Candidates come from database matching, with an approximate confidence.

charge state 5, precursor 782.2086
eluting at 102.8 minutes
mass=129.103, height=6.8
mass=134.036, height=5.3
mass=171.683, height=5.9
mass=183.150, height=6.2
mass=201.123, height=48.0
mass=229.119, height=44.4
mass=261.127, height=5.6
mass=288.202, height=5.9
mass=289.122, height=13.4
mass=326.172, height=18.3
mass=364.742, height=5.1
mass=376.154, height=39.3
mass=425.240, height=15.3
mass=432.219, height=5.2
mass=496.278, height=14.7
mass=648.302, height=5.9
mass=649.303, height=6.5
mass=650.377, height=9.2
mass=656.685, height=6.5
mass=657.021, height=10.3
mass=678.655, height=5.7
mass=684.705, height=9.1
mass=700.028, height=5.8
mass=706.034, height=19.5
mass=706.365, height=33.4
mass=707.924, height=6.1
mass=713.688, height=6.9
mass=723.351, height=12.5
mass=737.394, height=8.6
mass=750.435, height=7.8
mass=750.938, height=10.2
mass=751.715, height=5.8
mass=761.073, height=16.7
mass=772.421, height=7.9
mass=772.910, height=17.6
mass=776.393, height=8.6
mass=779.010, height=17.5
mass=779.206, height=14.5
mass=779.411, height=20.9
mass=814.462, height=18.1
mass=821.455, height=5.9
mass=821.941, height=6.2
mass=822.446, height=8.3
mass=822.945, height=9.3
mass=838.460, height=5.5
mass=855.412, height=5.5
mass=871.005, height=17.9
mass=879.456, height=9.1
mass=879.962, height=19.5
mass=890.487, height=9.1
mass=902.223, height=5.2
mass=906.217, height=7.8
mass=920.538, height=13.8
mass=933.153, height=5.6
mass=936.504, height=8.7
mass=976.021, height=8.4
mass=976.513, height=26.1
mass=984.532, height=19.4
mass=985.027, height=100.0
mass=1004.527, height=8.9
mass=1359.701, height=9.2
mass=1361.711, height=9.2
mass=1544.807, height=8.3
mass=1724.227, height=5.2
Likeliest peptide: DLC(cam)RYMRGELTADKETQVIQSIIGKGIEREELR
Estimated confidence: probable
Mods: carbamidomethylation on C3; Monoisotopic mass: 3906.0092 Da; Error: -0.6 ppm; Cleavages seen: 8 of 32; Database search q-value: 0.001; Organism: Trichoplusia ni; Observed mass: 3906.007 Da
Identified fragments:
- 288.202: y2 +LR
- 650.377: y11^2+
- 750.435: y13^2+ +SI
- 814.462: y14^2+ +Q
- 871.005: y15^2+ +I
- 920.538: y16^2+ +V
- 229.119: b2 +DL
- 855.412: b14^2+
- 201.123: a2
- 750.938: y13^2+ M+1

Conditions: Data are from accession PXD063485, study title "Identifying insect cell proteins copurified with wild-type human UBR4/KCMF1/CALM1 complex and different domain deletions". Sample source (organism): Trichoplusia ni. Recorded for this sample: strain: High Five cells; material: purified recombinant human UBR4/KCMF1/CALM1 complex with copurified insect proteins; extract: HisTrap affinity and size-exclusion purification. Proteins were proteolysed with Asp-N. Instrument used: Orbitrap Exploris 480. Fragmentation used: HCD.